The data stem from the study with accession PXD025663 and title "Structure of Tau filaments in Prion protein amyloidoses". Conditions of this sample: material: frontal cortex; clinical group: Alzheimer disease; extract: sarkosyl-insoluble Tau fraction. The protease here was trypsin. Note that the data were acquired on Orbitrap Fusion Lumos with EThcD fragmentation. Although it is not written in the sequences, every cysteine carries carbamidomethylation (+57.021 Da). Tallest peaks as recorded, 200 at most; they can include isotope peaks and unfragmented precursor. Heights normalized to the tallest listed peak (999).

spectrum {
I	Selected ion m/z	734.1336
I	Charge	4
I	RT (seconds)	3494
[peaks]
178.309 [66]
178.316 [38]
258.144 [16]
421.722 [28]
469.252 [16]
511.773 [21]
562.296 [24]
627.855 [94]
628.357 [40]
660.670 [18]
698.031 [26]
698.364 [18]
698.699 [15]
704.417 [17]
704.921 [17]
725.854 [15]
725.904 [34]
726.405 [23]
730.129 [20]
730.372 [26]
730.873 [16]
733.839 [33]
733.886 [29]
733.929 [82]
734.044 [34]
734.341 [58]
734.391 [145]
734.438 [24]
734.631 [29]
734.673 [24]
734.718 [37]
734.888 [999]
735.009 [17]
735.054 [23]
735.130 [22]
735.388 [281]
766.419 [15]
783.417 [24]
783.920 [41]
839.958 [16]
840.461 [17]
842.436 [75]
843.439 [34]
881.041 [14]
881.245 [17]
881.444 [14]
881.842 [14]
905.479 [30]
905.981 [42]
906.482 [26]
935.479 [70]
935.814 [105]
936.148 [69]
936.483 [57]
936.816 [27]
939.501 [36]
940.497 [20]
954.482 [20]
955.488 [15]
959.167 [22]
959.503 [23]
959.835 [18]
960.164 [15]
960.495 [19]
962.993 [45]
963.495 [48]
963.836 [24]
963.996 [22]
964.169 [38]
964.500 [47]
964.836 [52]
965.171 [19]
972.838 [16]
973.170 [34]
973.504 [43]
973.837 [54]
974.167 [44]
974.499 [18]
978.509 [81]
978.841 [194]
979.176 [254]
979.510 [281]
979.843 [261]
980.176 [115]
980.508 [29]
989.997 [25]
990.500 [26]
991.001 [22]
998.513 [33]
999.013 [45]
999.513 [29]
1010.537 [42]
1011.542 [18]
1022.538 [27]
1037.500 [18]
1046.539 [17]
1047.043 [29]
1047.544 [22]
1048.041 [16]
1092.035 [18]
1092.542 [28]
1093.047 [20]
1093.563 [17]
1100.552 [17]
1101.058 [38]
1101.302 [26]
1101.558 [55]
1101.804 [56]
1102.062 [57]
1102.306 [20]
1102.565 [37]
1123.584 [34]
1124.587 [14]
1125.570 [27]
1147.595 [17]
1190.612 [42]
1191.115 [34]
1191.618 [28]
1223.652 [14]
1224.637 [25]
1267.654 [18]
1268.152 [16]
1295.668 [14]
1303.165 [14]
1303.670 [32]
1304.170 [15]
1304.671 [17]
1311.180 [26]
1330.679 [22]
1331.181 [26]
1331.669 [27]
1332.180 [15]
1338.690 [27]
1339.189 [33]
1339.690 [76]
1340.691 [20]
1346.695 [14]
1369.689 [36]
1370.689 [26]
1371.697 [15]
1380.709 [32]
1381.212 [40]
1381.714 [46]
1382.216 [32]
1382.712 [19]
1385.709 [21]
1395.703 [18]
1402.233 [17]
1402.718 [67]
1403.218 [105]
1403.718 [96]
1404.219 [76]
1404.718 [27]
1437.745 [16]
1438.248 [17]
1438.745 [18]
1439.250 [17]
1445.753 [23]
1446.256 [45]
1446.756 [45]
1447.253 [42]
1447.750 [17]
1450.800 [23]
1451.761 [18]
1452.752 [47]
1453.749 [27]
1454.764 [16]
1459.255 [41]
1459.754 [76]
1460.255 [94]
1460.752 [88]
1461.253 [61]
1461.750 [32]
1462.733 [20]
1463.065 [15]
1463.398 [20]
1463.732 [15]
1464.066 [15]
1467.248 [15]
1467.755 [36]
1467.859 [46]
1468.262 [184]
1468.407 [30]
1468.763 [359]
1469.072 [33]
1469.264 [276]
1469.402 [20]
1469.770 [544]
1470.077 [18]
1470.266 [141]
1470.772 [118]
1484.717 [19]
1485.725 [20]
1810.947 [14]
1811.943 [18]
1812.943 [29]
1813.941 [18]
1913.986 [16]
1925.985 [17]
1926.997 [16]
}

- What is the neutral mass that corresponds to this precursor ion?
  M = (m/z − 1.00728) × 4 = 2932.505 Da.

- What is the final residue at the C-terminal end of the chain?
  Lysine, written K.

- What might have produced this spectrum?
  1. KEHGSLPQQTTLLDLMDALPSSGPAAQK, 0.99

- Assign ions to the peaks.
  p^3 13C3 979.510, p^3 13C2 979.176, p^3 13C 978.841, c27^3 13C 935.814, c27^2 13C 1403.218, c27^2 13C2 1403.718, p^3 978.509, y26^2 13C2 1339.690, c27^2 13C3 1404.219, y9 842.436, c27^3 935.479, c27^3 13C2 936.148, c27^2 1402.718, c27^3 13C3 936.483, c18^2 13C 999.013, z11 1010.537, c16^2 13C 905.981, c22^2 1190.612, c14^2 13C 783.920, p^2 13C 1467.755, z14 1369.689, z10 939.501, y9 13C 843.439, c10 1123.584, c13^2 725.904, c22^2 13C 1191.115, y26^2 13C 1339.189, c18^2 998.513, b12-NH3 1303.670, c16^2 905.479, z18+H 1812.943, b19^2 13C 1047.043, c18^2 13C2 999.513, y9^2 421.722, c22^2 13C2 1191.618, z12 1125.570, y26^2 1338.690, c9 1022.538, b18^2 13C 990.500, z14+H 1370.689, b19^3 698.031, c16^2 13C2 906.482, z8+H 730.372, z26^2 13C 1331.181, b18^2 989.997, c11 1224.637, c10^2 562.296, c14^2 783.417, c13^2 13C 726.405, b19^2 13C2 1047.544, b18^2 13C2 991.001, z26^2 1330.679, y14 1385.709, c9^2 511.773, z15+H 1485.725, b17^2 954.482, z10 13C 940.497, z15 1484.717, b19^3 13C 698.364, z18+H 13C 1813.941, z11+H 1011.542, c24^2 1267.654, z18 1811.943, b19^2 1046.539, c15^2 13C 840.461, b12-NH3 13C 1304.671, z19+H 1913.986, c15^2 839.958, c4 469.252, c24^2 13C 1268.152, b2 258.144, b19^2 13C3 1048.041, p^2 1467.248, z14+H 13C 1371.697, b19^3 13C2 698.699, c7 766.419, c10 13C 1124.587, c25^2 1303.165